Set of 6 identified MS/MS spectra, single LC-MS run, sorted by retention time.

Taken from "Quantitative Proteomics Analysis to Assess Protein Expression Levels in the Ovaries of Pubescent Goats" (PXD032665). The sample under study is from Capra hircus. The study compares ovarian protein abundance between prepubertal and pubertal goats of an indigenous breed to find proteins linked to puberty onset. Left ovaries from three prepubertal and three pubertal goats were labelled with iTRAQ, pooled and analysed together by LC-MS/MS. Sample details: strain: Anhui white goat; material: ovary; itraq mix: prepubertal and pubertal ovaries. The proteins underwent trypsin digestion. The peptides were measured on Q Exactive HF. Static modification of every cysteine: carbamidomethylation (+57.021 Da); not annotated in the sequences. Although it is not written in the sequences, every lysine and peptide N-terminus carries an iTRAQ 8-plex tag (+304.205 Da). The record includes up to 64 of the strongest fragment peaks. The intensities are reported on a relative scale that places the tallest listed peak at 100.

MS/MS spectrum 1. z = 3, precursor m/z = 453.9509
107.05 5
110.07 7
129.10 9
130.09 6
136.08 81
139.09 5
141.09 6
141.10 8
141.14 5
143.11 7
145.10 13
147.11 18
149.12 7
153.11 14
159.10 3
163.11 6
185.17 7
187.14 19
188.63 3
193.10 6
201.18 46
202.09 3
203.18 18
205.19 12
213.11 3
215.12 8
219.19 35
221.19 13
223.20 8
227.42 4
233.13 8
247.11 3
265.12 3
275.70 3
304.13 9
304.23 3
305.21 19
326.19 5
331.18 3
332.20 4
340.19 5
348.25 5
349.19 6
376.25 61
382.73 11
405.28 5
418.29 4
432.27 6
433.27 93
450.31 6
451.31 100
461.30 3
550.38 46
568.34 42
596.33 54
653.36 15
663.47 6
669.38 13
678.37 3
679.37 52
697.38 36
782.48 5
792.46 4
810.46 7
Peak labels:
451.31  y1
550.38  y2
275.70  y2++
663.47  y3
376.25  b1
433.27  b2
596.33  b3
697.38  b4
810.46  b5
679.37  b4-H2O
792.46  b5-H2O
348.25  a1
405.28  a2
568.34  a3
669.38  a4
136.08  imm(Y)
305.21  intact tag
Top candidate: AGYTLVK (prob. 99%)
Chemical formula: C49[13C]14H106N14[15N]2O16 | Calculated monoisotopic mass: 1358.8383 Da | Observed mass: 1358.831 Da | Residues the ladder does not order: none

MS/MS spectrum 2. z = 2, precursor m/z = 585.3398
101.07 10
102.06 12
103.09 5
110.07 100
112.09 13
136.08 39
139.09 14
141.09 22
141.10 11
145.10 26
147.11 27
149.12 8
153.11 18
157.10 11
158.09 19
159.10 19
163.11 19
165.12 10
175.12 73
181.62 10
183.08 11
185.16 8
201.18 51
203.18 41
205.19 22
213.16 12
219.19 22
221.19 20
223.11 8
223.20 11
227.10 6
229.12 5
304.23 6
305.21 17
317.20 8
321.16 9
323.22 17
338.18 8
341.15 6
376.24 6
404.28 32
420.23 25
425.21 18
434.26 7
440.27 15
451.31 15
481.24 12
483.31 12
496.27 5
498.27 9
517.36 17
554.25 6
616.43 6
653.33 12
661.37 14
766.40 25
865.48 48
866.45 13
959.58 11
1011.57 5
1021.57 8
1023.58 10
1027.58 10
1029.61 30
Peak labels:
175.12  y1
338.18  y2
425.21  y3
554.25  y4
653.33  y5
766.40  y6
404.28  b1
517.36  b2
616.43  b3
158.09  y1-NH3
321.16  y2-NH3
102.06  imm(E)
112.09  imm(R-NH3)
136.08  imm(Y)
Top candidate: VLVESYR (prob. 99%)
Chemical formula: C46[13C]7H88N13[15N]O15 | Calculated monoisotopic mass: 1168.6759 Da | Observed mass: 1168.665 Da | Residues the ladder does not order: none

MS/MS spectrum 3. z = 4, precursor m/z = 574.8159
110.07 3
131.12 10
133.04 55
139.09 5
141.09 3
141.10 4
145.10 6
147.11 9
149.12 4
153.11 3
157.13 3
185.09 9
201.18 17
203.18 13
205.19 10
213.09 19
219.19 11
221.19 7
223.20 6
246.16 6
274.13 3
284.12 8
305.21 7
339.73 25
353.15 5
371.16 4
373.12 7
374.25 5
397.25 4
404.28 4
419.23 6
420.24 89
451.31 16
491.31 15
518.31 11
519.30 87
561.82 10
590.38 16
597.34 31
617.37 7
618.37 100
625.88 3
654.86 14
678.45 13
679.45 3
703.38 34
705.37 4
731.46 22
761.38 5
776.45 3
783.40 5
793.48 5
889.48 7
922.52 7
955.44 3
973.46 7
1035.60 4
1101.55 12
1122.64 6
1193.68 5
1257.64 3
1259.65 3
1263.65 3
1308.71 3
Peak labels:
451.31  y1
678.45  y3
339.73  y3++
793.48  y4
397.25  y4++
922.52  y5
1035.60  y6
518.31  y6++
1122.64  y7
561.82  y7++
1193.68  y8
597.34  y8++
1308.71  y9
654.86  y9++
703.38  y10++
783.40  y11++
889.48  y13++
420.24  b1
519.30  b2
618.37  b3
731.46  b4
776.45  y4-NH3
491.31  a2
590.38  a3
185.09  PD-CO internal
213.09  PD internal
284.12  PDA internal
371.16  PDAS internal
373.12  CPD internal
133.04  imm(C(cam))
Top candidate: DVVICPDASLEDARK (prob. 99%)
Chemical formula: C84[13C]14H166N26[15N]2O32S | Calculated monoisotopic mass: 2295.2354 Da | Observed mass: 2295.234 Da | Residues the ladder does not order: A13-R14

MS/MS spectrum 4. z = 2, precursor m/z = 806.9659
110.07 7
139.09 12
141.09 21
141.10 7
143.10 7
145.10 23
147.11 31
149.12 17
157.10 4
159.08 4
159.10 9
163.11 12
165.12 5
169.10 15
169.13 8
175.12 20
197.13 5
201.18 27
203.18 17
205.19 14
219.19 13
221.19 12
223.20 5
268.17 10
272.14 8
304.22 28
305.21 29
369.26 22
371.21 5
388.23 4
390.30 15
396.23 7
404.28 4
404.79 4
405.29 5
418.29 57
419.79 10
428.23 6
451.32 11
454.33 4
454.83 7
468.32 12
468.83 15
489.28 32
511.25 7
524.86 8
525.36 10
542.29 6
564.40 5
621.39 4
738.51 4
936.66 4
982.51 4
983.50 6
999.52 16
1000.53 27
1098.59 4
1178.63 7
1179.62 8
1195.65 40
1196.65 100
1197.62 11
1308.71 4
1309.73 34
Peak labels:
175.12  y1
388.23  y3
489.28  y4
999.52  y9
1098.59  y10
1195.65  y11
418.29  b1
272.14  y2-NH3
371.21  y3-NH3
982.51  y9-NH3
1178.63  y11-NH3
390.30  a1
268.17  VPA internal
396.23  PAVQ internal
511.25  PAVQD internal
1179.62  y11-NH3 isotope
Top candidate: LPVPAVQDTVNR (prob. 99%)
Chemical formula: C64[13C]7H121N20[15N]O21 | Calculated monoisotopic mass: 1611.9251 Da | Observed mass: 1611.917 Da | Residues the ladder does not order: P4-D8, V10-N11

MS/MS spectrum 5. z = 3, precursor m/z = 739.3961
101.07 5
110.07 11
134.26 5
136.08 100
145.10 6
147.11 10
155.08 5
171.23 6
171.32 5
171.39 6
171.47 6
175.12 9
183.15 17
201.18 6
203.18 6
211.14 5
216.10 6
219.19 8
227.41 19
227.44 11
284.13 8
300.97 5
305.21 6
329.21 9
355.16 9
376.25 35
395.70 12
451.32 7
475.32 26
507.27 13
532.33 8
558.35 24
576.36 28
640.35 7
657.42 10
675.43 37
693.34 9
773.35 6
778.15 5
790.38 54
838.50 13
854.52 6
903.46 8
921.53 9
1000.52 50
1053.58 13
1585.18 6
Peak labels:
175.12  y1
507.27  y4
693.34  y6
790.38  y7
395.70  y7++
903.46  y8
1000.52  y9
376.25  b1
475.32  b2
576.36  b3
675.43  b4
838.50  b5
1053.58  b7
773.35  y7-NH3
558.35  b3-H2O
657.42  b4-H2O
921.53  b6-H2O
155.08  PG internal
183.15  PL-CO internal
211.14  PL internal
216.10  TN internal
284.13  PGE internal
355.16  PGEA internal
136.08  imm(Y)
305.21  intact tag
Top candidate: AVTVYTNYPLPGEAFNR (prob. 90%)
Chemical formula: C95[13C]7H154N25[15N]O29 | Calculated monoisotopic mass: 2215.1580 Da | Observed mass: 2215.166 Da | Residues the ladder does not order: T6-N7, G12-E13, A14-N16

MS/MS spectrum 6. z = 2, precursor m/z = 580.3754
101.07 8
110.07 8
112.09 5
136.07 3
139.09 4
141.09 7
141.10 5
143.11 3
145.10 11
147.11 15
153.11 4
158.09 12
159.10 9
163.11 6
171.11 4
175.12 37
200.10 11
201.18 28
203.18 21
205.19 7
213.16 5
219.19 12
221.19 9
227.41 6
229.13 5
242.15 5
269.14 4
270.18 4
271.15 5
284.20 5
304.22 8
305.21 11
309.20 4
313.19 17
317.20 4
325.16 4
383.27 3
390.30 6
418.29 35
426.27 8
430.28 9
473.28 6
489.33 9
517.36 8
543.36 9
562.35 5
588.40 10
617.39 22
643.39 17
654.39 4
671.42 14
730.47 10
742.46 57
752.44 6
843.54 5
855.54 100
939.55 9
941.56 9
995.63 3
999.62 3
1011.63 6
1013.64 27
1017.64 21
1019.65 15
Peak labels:
175.12  y1
317.20  y3
430.28  y4
543.36  y5
671.42  y6
742.46  y7
418.29  b1
489.33  b2
617.39  b3
730.47  b4
158.09  y1-NH3
229.13  y2-NH3
654.39  y6-NH3
390.30  a1
313.19  AQI internal
426.27  AQIL internal
101.07  imm(Q)
112.09  imm(R-NH3)
305.21  intact tag
Top candidate: LAQILAAR (prob. 99%)
Chemical formula: C45[13C]7H94N15[15N]O13 | Calculated monoisotopic mass: 1158.7391 Da | Observed mass: 1158.736 Da | Residues the ladder does not order: none